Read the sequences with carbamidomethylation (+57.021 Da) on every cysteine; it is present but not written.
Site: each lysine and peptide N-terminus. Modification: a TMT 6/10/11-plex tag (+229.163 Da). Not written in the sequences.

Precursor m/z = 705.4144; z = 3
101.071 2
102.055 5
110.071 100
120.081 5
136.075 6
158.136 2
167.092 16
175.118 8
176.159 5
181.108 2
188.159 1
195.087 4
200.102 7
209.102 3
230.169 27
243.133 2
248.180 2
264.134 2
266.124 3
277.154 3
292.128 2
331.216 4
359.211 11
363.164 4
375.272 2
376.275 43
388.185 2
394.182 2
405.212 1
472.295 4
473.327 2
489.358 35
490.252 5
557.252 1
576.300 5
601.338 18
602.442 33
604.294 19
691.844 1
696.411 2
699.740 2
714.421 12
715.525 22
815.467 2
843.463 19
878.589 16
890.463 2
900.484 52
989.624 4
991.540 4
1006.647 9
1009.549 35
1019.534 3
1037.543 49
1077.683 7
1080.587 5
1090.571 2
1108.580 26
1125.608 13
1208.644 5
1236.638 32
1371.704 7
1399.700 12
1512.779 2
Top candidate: ELELEGHAQYLLIK (confidence 99%)
Calculated monoisotopic mass: 2113.2189 Da | Error: +1.2 ppm | Intensity explained: 90% | Bond coverage: 13 of 13 | Neutral mass: 2113.221 Da | Order taken from the database: none
Peak assignments: 101.071 = imm. Q, 102.055 = imm. E, 110.071 = imm. H, 136.075 = imm. Y, 167.092 = internal GH-CO, 181.108 = internal HA-CO, 195.087 = internal GH, 200.102 = internal AQ, 209.102 = internal HA, 230.169 = whole tag, 243.133 = internal LE, 264.134 = internal QY-CO, 266.124 = internal GHA, 277.154 = internal YL, 292.128 = internal QY, 331.216 = a1, 359.211 = b1, 363.164 = internal AQY, 376.275 = y1, 394.182 = internal GHAQ, 405.212 = internal QYL, 472.295 = b2, 489.358 = y2, 601.338 = b3, 602.442 = y3, 691.844 = b10-NH3++, 696.411 = b4-H2O, 699.740 = parent-NH3+++, 714.421 = b4, 715.525 = y4, 815.467 = a5, 843.463 = b5, 878.589 = y5, 900.484 = b6, 989.624 = y6-NH3, 1006.647 = y6, 1009.549 = a7, 1019.534 = b7-H2O, 1037.543 = b7, 1077.683 = y7, 1080.587 = a8, 1090.571 = b8-H2O, 1108.580 = b8, 1208.644 = a9, 1236.638 = b9, 1371.704 = a10, 1399.700 = b10, 1512.779 = b11

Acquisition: Taxonomy: Nematostella vectensis. The study defines the extracellular matrix proteome (matrisome) of the sea anemone Nematostella vectensis and how it changes across life stages. Decellularized mesoglea from planula larvae (3 dpf), primary polyps (10 dpf) and adults was analysed in biological triplicates by TMT9plex quantitative proteomics with high pH fractionation. Sample conditions: material: decellularized mesoglea (extracellular matrix). Digestion: trypsin. The mass spectrometer used for acquisition was Q Exactive.